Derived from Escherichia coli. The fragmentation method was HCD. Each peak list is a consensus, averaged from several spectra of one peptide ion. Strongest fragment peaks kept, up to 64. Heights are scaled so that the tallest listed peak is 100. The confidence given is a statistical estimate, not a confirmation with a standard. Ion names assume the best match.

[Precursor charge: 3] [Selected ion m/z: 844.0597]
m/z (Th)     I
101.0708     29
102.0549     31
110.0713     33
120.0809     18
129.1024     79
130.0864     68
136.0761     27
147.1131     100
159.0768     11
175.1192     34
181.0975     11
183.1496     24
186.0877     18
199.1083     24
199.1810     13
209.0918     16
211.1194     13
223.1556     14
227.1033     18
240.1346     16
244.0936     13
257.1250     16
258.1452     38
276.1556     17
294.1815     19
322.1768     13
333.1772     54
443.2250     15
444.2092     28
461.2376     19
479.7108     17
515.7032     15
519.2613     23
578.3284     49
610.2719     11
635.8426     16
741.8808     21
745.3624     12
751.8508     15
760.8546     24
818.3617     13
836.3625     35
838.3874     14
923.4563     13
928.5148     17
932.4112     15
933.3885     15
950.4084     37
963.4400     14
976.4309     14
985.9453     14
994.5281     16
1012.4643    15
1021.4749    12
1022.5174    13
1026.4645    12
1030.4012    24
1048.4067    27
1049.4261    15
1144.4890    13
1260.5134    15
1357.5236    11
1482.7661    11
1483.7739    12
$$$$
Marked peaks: 147.1131: y1, 276.1556: y2, 333.1772: y3, 461.2376: y4, 928.5148: y9, 578.3284: y11^2, 635.8426: y12^2, 1482.7661: y14, 741.8808: y14^2, 818.3617: y15^2, 227.1033: b2, 1048.4067: b9, 1260.5134: b11, 950.4084: b17^2, 985.9453: b18^2, 129.1024: y1-18, 130.0864: y1-17, 258.1452: y2-18, 443.2250: y4-18, 444.2092: y4-17, 209.0918: b2-18, 322.1768: b3-18, 1030.4012: b9-18, 1357.5236: b12-18, 1026.4645: b19-18^2, 102.0549: a1, 199.1083: a2, 838.3874: p-17^3, 159.0768: int SA, 186.0877: int QG, 101.0708: immonium Q, 1049.4261: b9 isotope, 1483.7739: y14 isotope
Shortlist: {"EPILC[Carbamidomethyl]APNDPDDARPLSAVQGEK and a potassium ion in place of a proton (+37.956 Da), position not fixed by the fragments": "leaning", "EPIIC[Carbamidomethyl]APNDPDDARPLSAVQGEK + a potassium ion in place of a proton (+37.956 Da) (site open)": "doubtful"}